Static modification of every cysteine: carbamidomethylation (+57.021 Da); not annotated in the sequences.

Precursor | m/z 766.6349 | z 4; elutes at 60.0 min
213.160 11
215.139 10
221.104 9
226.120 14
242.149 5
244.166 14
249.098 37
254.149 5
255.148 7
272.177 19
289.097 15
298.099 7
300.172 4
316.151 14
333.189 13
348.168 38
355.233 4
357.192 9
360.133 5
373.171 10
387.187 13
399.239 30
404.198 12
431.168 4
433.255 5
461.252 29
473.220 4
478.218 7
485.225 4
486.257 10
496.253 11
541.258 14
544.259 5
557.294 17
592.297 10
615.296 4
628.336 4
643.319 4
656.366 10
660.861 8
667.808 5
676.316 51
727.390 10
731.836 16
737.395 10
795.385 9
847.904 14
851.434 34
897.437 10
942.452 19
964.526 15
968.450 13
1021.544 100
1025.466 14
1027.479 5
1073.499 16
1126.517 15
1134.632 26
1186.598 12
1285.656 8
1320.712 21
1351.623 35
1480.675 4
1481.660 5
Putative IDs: {"AVSDLAVALCQAAVTIEPQTGPCAVHCPK": "99%"}
Modified residues: only the fixed ones; Precursor error: +3.8 ppm; Intensity explained: 35%; Species: Mus musculus; Precursor neutral mass: 3062.510 Da
Interpreted peaks:
mz,ion
244.17,y2
404.20,y3
541.26,y4
968.45,y8
1025.47,y9
1126.52,y10
1351.62,y12
676.32,y12^2
1480.68,y13
847.90,y15^2
897.44,y16^2
373.17,b4
486.26,b5
557.29,b6
656.37,b7
727.39,b8
667.81,y12-NH3^2
731.84,y13-H2O^2
242.15,internal AVA
316.15,internal SDL
355.23,internal LAVA
360.13,internal CQA
387.19,internal SDLA
473.22,internal ALCQ

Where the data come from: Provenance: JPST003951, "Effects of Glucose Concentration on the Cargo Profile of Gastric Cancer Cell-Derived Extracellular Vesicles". The sample comes from Mus musculus. The study asks how glucose availability shapes the cargo of extracellular vesicles released by gastric cancer cells. GAN-KP mouse gastric cancer cells were cultured in normal glucose, high glucose or long-term high glucose (a model of chronic diabetes), and EVs from the conditioned media were profiled by proteomics and transcriptomics. The proteins were cleaved with trypsin. Note that the instrument was Q Exactive.